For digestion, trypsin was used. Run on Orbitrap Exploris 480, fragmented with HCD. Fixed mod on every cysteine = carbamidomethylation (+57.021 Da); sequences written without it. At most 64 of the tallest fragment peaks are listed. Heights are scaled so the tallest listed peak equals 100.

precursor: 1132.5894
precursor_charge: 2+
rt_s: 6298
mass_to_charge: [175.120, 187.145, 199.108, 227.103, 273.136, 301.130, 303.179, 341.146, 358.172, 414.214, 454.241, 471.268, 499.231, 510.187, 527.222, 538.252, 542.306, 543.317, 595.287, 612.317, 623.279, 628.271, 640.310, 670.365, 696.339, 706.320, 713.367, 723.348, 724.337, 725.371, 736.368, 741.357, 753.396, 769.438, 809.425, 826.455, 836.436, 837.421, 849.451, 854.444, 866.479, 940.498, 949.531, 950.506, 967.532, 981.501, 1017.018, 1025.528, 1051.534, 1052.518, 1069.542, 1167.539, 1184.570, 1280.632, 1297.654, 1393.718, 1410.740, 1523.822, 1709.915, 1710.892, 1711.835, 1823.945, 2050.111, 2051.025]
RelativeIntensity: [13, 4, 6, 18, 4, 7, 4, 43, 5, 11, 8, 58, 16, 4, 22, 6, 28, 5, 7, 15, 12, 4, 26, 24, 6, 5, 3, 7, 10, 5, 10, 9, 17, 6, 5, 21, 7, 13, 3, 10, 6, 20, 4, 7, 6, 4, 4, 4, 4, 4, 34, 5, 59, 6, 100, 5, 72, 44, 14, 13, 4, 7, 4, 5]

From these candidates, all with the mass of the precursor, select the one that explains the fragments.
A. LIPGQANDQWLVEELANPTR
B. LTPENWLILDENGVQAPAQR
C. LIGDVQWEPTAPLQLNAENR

Candidate B. Matched b and y fragment ions: 2 for A, 19 for B and 1 for C.

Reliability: 0.99
Explained peaks: 175.12 (y1) | 187.15 (a2) | 199.11 (int(TP)) | 227.10 (int(PE)) | 273.14 (int(NW-CO)) | 301.13 (int(NW)) | 303.18 (y2) | 341.15 (int(PEN)) | 414.21 (int(NWL)) | 454.24 (y4-NH3) | 471.27 (y4) | 538.25 (b5-NH3) | 542.31 (y5) | 640.31 (int(PENWL)) | 670.37 (y6) | 713.37 (a6) | 723.35 (b6-H2O) | 724.34 (b6-NH3) | 741.36 (b6) | 753.40 (int(PENWLI)) | 769.44 (y7) | 809.43 (y8-NH3) | 826.46 (y8) | 836.44 (b7-H2O) | 837.42 (b7-NH3) | 854.44 (b7) | 940.50 (y9) | 950.51 (b8-NH3) | 967.53 (b8) | 1017.02 (y18-NH3 2+) | 1025.53 (y18 2+) | 1051.53 (y10-H2O) | 1052.52 (y10-NH3) | 1069.54 (y10) | 1167.54 (y11-NH3) | 1184.57 (y11) | 1280.63 (y12-NH3) | 1297.65 (y12) | 1393.72 (y13-NH3) | 1410.74 (y13) | 1523.82 (y14) | 1709.92 (y15) | 1823.95 (y16)